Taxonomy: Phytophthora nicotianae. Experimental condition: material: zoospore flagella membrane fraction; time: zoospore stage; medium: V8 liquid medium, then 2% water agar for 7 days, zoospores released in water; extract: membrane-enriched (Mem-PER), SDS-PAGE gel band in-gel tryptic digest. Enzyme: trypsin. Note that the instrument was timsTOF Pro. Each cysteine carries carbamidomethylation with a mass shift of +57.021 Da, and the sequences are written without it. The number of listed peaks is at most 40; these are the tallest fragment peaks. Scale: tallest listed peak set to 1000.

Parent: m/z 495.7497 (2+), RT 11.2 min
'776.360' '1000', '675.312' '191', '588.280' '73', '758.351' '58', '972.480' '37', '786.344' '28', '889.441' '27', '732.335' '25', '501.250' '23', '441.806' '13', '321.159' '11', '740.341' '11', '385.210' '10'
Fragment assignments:
y2-17	321.159
b4-18	385.210
y3	501.250
y4	588.280
y5	675.312
y6-18	758.351
y6	776.360
y7	889.441
Candidates:
* TLTSSYYR, 50%
* TITSSYYR, 50%
Neutral mass: 989.485 Da